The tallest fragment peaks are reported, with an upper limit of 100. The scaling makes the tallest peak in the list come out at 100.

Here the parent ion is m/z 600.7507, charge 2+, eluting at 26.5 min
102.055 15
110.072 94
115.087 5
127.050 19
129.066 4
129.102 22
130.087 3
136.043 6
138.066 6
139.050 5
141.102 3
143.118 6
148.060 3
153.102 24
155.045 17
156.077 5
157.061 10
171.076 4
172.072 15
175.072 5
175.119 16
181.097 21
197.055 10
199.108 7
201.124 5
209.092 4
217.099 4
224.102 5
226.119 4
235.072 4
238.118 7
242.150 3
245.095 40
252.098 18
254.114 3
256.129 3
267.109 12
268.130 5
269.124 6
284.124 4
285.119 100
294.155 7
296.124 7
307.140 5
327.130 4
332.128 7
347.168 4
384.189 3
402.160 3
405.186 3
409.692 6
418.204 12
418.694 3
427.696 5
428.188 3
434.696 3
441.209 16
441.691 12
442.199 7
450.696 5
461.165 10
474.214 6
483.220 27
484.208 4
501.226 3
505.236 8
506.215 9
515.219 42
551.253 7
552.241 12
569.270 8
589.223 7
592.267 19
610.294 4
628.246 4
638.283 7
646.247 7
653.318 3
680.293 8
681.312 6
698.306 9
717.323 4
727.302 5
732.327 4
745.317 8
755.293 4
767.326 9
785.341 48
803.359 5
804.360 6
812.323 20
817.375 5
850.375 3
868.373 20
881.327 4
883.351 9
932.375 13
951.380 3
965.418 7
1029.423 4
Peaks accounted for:
ion	m/z
immonium E	102.055
immonium H	110.072
y1+	148.060
b2-NH3+	155.045
b2+	172.072
int PM[Oxidation]-CO	217.099
int PM[Oxidation]	245.095
b3-NH3+	252.098
y2-H2O+	267.109
b3+	269.124
y2+	285.119
int GVH	294.155
int PM[Oxidation]S	332.128
y3+	384.189
int SEQG	402.160
y4+	441.209
y9-CH4SO++	483.220
y9-H2O++	506.215
y9++	515.219
y5-H2O+	551.253
y5-NH3+	552.241
y5+	569.270
int PM[Oxidation]SEQG	646.247
y6-H2O+	680.293
y6+	698.306
y7-H2O+	767.326
y7+	785.341
y8-CH4SO+	868.373
y8+	932.375
y9+	1029.423
Top hit: GNPM[Oxidation]SEQGVHE
Conf.: 99%
Modified residues: oxidation on M4
Molecular formula: C47H73N15O20S
Monoisotopic mass: 1199.4877 Da
Precursor error: -0.7 ppm
Matched intensity: 55%
Bonds covered: 9 of 10
Observed mass: 1199.487 Da
Specificity: one end was not made by the enzyme
Stretches of unproven order: G1-N2

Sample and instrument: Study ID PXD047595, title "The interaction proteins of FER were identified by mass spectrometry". Source organism: Arabidopsis thaliana. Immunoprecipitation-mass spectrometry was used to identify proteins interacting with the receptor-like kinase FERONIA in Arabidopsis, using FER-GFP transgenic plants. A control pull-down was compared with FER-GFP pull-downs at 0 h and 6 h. Sample details: genotype: FER-GFP transgenic; treatment: FER-GFP pull-down. The protease here was trypsin. Instrument: Q Exactive Plus; fragmentation: HCD.